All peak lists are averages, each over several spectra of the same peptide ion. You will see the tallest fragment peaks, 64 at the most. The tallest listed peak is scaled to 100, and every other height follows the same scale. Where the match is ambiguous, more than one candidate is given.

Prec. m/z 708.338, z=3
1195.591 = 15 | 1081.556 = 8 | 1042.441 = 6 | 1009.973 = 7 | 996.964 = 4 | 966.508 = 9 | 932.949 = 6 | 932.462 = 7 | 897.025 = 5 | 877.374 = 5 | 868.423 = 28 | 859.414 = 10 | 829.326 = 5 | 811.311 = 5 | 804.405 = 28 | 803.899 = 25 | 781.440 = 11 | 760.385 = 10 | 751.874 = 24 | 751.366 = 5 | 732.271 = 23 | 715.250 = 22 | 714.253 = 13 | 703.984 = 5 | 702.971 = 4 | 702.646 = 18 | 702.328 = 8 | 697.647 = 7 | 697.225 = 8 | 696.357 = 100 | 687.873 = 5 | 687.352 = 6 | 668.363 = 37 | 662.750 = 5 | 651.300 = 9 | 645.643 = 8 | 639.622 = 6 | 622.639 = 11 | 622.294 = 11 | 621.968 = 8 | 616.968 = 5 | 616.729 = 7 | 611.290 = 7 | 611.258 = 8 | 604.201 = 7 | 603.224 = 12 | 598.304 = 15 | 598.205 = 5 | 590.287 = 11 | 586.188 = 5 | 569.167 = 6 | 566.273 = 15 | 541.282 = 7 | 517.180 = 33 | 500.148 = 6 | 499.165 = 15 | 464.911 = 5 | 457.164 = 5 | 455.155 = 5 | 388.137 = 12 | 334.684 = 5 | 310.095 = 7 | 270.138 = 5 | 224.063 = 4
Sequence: DGSQESQPVNN[+0.9840]GQLPHSTVK, 0.98
Mods: deamidation on N11 | Formula: C87H139N27O35 | Monoisotopic mass: 2121.9927 Da | Share of listed intensity explained: 77% | Bond coverage: 11 of 19 | Order taken from the database: D1-S3, G12-Q13, P15-K20
Peak annotations:
mz,ion
334.68,y6^2+
388.14,b4
499.17,b5-18
500.15,b5-17
517.18,b5
541.28,y10^2+
586.19,b6-18
598.30,y11^2+
604.20,b6
621.97,y17^3+
622.29,y17^3+ iso1
622.64,y17^3+ iso2
668.36,y6
687.35,y13-18^2+
687.87,y13-17^2+
696.36,y13^2+
702.33,prec-18^3+
702.65,prec-17^3+
702.97,prec-17^3+ iso1
714.25,b7-18
715.25,b7-17
732.27,b7
751.37,y14-18^2+
751.87,y14-17^2+
760.39,y14^2+
781.44,y7
803.90,y15^2+
804.41,y15^2+ iso1
811.31,b8-18
829.33,b8
859.41,y16-18^2+
868.42,y16^2+
932.46,y17^2+
932.95,y17^2+ iso1
966.51,y9
1042.44,b10
1081.56,y10
1195.59,y11

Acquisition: The sample under study is from Zea mays. Peptide fragmentation: CID.